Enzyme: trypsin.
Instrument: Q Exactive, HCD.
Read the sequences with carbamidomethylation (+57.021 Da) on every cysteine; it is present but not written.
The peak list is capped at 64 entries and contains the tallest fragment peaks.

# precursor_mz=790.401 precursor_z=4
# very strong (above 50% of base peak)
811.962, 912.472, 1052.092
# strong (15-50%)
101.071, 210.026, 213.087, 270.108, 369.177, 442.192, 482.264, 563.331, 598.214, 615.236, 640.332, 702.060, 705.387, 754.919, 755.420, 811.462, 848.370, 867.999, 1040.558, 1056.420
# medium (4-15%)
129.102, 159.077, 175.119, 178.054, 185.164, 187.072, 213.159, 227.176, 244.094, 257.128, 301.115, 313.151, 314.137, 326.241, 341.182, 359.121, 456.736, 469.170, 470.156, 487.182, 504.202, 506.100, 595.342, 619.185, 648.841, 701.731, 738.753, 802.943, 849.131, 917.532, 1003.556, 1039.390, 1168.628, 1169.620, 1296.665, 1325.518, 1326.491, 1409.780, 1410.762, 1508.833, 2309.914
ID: GEGDQQPDTQPGDVIIVLQQKPHDIFQR (confidence 99%)
Elemental formula: C137H216N40O46; Calculated mass: 3157.5792 Da; Share of listed intensity explained: 83%; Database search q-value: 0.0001; Order not fixed by the main ion series: G1-E2, P7-Q10, G12-D13, P22-D24, I25-Q27
Annotated peaks: 912.472 [y7]; 1052.092 [y18 2+]; 811.962 [y13 2+ isotope]; 270.108 [internal PGD]; 811.462 [y13 2+]; 755.420 [y12 2+ isotope]; 705.387 [y11 2+]; 1056.420 [b10]; 442.192 [internal QPDT]; 563.331 [y4]; 867.999 [y14 2+]; 369.177 [internal PGDV]; 615.236 [b6]; 1040.558 [y8]; 754.919 [y12 2+]; 482.264 [internal PGDVI]; 640.332 [y10-NH3 2+]; 101.071 [immonium Q]; 702.060 [y18 3+ isotope]; 213.087 [internal PD]; 598.214 [b6-NH3]; 314.137 [internal PDT]; 456.736 [y7 2+]; 185.164 [internal VI-CO]; 1003.556 [y17 2+]; 187.072 [b2]; 301.115 [internal GDQ]; 701.731 [y18 3+]; 1409.780 [y11]; 175.119 [y1]; 159.077 [a2]; 1168.628 [y9]; 648.841 [y10 2+]; 227.176 [internal II]; 917.532 [y15 2+]; 1296.665 [y10]; 244.094 [b3]; 213.159 [internal VI]; 595.342 [internal PGDVII]; 359.121 [b4]; 326.241 [internal VII]; 1508.833 [y12]; 469.170 [b5-H2O]; 1039.390 [b10-NH3]; 487.182 [b5]; 802.943 [y13-NH3 2+]; 470.156 [b5-NH3]; 1325.518 [b13]